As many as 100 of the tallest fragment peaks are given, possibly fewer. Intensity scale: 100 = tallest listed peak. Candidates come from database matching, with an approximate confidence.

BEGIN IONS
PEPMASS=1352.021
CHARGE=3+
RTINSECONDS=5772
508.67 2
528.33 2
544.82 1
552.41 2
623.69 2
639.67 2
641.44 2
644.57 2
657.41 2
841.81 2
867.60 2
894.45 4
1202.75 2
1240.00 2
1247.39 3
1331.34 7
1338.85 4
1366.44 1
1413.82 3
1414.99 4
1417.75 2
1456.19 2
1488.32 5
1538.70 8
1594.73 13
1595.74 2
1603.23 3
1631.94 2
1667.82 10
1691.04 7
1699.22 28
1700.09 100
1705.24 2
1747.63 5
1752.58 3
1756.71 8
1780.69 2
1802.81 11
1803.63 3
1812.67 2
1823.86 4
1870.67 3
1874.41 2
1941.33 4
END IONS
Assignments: [(1823.86, "y16"), (1413.82, "y25^2"), (1699.22, "y30^2"), (1870.67, "y33^2 +TQI"), (1247.39, "y33^3"), (657.41, "b7"), (867.60, "b9 +PI"), (1538.70, "b29^2"), (1603.23, "b30^2 +E"), (1594.73, "y28^2 or y14-17")]
Likeliest peptide: GGSITQIPILTM(ox)PNDDITHPIPDLTGFITEGQIYVDR (confidence 0.60); or another sequence or form (confidence 0.40)

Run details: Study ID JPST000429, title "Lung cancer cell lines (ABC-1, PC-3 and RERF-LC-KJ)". The biological source of the sample is Homo sapiens. Experimental condition: strain: PC-3; material: cells; health: lung adenocarcinoma. The digesting enzyme was trypsin. MS/MS on LTQ Orbitrap, fragmentation by CID. Low-resolution MS/MS; allow 0.5 m/z on fragment masses.